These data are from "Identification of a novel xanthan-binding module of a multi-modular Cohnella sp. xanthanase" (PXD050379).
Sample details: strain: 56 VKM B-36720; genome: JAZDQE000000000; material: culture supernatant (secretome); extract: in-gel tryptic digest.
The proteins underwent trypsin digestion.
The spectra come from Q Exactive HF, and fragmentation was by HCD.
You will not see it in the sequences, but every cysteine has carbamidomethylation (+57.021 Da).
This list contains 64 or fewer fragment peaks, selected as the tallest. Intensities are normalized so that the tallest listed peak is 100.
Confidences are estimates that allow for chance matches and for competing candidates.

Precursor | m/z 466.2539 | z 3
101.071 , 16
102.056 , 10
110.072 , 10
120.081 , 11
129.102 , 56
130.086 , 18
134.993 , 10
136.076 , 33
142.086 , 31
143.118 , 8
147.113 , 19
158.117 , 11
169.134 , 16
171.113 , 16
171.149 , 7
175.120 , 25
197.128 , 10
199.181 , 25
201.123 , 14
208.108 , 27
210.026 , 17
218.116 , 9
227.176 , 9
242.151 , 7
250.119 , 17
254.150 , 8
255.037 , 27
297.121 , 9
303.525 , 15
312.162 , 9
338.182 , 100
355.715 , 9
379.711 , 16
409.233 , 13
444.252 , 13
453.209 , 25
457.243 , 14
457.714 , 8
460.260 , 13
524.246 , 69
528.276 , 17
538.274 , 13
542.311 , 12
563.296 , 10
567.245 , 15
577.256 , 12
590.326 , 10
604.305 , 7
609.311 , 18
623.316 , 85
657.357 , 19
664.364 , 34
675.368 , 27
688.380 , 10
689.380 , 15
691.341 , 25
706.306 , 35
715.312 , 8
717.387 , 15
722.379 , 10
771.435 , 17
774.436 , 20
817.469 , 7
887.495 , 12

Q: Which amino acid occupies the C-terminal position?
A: Arginine (R).

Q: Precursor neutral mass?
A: Subtract 1.00728 from the m/z and multiply the result by 3: 1395.740 Da.

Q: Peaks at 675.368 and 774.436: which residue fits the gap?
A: Measured gap 99.068 versus residue mass 99.068: a match to valine (V).

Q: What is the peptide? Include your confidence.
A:
1. LKSSASTVVADYR (99%)

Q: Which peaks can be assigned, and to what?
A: 136.076 = imm. Y; 175.120 = y1; 312.162 = y5++; 338.182 = y2; 453.209 = y3; 524.246 = y4; 623.316 = y5; 657.357 = b7-H2O; 675.368 = b7; 722.379 = y6; 774.436 = b8

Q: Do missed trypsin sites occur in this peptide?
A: Yes, 1: after K2.

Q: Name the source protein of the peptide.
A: Large ribosomal subunit protein uL10 (rplJ, A0ABT6T960, Cohnella hashimotonis), residues 21 to 33.

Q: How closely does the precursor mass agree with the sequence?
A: Using the theoretical m/z of 466.2525, one obtains an error of +2.9 ppm.

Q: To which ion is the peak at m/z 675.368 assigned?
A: The peak at m/z 675.368 belongs to b7, i.e. the first 7 residues (LKSSAST), charge 1+.